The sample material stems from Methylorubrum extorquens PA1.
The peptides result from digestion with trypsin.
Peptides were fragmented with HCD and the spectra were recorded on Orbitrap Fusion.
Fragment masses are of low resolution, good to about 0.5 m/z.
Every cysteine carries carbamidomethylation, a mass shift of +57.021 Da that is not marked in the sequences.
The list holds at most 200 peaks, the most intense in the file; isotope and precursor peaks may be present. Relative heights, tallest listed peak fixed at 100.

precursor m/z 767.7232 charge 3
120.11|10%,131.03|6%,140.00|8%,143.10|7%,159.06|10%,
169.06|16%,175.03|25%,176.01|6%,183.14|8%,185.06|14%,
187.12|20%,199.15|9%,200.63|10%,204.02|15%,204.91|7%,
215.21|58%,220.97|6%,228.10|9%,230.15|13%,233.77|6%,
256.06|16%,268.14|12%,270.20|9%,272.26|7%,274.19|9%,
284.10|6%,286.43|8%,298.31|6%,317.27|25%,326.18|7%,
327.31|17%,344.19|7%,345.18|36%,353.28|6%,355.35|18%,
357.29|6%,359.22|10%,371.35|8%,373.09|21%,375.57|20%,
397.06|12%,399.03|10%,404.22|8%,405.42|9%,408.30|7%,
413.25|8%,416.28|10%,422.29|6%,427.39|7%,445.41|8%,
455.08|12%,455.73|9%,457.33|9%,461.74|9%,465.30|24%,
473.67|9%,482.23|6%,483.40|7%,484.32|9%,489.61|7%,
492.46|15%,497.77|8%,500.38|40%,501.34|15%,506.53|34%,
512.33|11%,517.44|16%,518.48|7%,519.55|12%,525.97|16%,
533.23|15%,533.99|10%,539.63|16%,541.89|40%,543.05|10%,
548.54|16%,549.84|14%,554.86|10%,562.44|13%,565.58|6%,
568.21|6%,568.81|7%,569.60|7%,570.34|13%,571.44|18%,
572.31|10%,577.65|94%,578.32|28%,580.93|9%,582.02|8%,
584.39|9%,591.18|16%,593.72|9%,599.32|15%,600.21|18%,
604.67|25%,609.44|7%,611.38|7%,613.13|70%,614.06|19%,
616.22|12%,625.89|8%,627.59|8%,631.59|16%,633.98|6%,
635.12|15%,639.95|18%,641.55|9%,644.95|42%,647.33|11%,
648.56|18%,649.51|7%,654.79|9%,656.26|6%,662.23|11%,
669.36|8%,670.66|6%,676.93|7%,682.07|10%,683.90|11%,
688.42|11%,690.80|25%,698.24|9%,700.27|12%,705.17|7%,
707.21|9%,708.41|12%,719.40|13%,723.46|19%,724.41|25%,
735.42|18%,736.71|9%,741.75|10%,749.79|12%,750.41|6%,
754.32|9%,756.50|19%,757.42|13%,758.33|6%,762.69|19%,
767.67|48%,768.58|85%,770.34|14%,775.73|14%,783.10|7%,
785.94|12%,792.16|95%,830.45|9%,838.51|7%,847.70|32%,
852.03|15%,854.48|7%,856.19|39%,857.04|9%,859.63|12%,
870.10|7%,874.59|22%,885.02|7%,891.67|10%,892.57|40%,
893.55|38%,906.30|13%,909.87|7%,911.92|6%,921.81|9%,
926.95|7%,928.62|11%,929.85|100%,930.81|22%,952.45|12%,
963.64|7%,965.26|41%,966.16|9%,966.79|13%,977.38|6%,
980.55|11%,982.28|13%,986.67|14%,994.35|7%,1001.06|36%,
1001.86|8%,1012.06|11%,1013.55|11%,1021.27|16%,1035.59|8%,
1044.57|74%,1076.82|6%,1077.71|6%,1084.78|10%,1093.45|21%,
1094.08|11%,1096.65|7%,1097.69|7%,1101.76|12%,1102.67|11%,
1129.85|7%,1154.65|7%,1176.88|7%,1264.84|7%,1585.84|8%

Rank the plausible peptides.
VDSAAFQGYRIPSNYDSLIGK
ID confidence: 0.99

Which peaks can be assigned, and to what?
120.11 is imm. F, 204.02 is y2, 215.21 is b2, 274.19 is a3, 284.10 is b3-H2O, 317.27 is y3, 373.09 is b4, 517.44 is y5, 518.48 is y5 isotope, 548.54 is b10^2, 591.18 is b6, 682.07 is y12^2, 719.40 is b7, 792.16 is y14^2, 856.19 is y15^2, 929.85 is y16^2, 965.26 is y17^2, 1093.45 is y10, 1101.76 is y20^2